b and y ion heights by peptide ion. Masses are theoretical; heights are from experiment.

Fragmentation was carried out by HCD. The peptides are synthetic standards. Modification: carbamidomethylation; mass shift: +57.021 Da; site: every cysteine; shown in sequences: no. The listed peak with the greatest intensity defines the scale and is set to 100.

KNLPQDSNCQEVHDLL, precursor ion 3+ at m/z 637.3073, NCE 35
356.229  100 (b3);
132.102  46 (y1);
497.272  42 (y4);
696.367  25 (b6);
833.368  22 (b14++);
581.341  21 (b5);
243.145  19 (b2);
897.442  15 (b8);
596.340  14 (y5);
725.383  12 (y6);
783.400  11 (b7);
453.282  10 (b4);
853.441  8 (y7);
1013.472  7 (y8);
529.240  6 (b9++);
245.186  5 (y2);
291.174  4 (b5++);
449.225  4 (b8++);
777.846  4 (y13++);
348.687  3 (b6++);
392.203  3 (b7++);
227.145  2 (b4++);
775.854  2 (b13++);
1057.473  2 (b9);
1127.515  2 (y9);
1413.643  2 (b12)

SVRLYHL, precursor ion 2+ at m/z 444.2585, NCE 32
619.356  100 (b5);
378.711  26 (b6++);
756.415  23 (b6);
269.161  22 (y2);
456.293  19 (b4);
343.209  16 (b3);
545.308  12 (y4);
132.102  7 (y1);
432.224  5 (y3);
701.409  5 (y5);
187.108  3 (b2)

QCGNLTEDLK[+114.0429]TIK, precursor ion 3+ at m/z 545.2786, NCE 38
147.113  100 (y1);
603.382  89 (y4);
831.493  81 (y6);
460.161  74 (b4);
361.245  68 (y3);
960.536  61 (y7);
716.466  52 (y5);
260.197  37 (y2);
573.245  30 (b5);
1061.584  26 (y8);
289.096  21 (b2);
346.118  21 (b3)

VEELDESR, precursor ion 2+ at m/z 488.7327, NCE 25
748.347  100 (y6);
229.118  61 (b2);
619.305  31 (y5);
506.221  28 (y4);
877.390  27 (y7);
358.161  16 (b3);
262.151  8 (y2);
391.194  8 (y3);
471.245  4 (b4);
439.199  3 (y7++);
175.119  2 (y1);
310.156  2 (y5++);
586.272  1 (b5)

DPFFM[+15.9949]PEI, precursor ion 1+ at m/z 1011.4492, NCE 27
654.259  100 (b5);
358.197  52 (y3);
507.224  46 (b4);
360.155  35 (b3);
505.233  30 (y4);
896.422  7 (y7);
880.355  6 (b7);
213.087  5 (b2)

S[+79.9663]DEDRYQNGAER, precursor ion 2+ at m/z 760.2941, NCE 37
619.281  100 (y10++);
497.247  69 (y8++);
175.119  61 (y1);
676.795  54 (y11++);
554.760  43 (y9++);
432.220  40 (y4);
837.385  30 (y7);
546.263  23 (y5);
674.322  17 (y6);
304.162  5 (y2);
375.199  3 (y3)

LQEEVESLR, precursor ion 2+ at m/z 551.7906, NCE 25
861.431  100 (y7);
242.150  53 (b2);
732.389  20 (y6);
504.278  17 (y4);
603.346  14 (y5);
495.249  12 (y8++);
371.193  9 (b3);
375.235  9 (y3);
500.235  4 (b4);
989.490  4 (y8);
175.119  3 (y1);
599.304  2 (b5);
288.203  1 (y2)

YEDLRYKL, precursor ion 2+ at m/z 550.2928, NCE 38
692.445  100 (y5);
807.472  81 (y6);
936.515  55 (y7);
132.102  32 (y1);
579.361  28 (y4);
293.113  19 (b2);
408.140  12 (b3);
260.197  11 (y2);
423.260  8 (y3);
968.484  7 (b7)

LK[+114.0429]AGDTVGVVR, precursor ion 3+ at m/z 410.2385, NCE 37
430.277  100 (y4);
175.119  26 (y1);
274.187  14 (y2);
529.346  8 (y5);
373.256  6 (y3);
356.229  5 (b2);
700.362  5 (b6);
427.266  3 (b3);
599.315  3 (b5)

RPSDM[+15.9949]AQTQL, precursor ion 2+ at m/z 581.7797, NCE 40
603.255  100 (b5);
456.220  92 (b4);
674.293  72 (b6);
302.131  58 (b5++);
802.351  56 (b7);
132.102  21 (y1);
337.650  20 (b6++);
254.161  16 (b2);
903.399  14 (b8);
452.203  12 (b8++);
260.160  11 (y2);
401.679  8 (b7++);
341.193  4 (b3);
1031.458  4 (b9);
361.208  3 (y3)

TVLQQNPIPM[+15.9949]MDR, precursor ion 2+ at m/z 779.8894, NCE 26
665.275  100 (y5);
875.411  83 (y7);
989.454  36 (y8);
1117.513  26 (y9);
201.123  20 (b2);
679.831  18 (y11++);
684.367  17 (b6);
442.266  16 (b4);
570.325  13 (b5);
1245.571  12 (y10);
894.504  10 (b8);
175.119  8 (y1);
314.207  8 (b3);
559.260  6 (y9++);
1358.656  6 (y11);
290.146  4 (y2);
421.186  4 (y3);
623.289  4 (y10++);
781.420  4 (b7);
438.209  3 (y7++)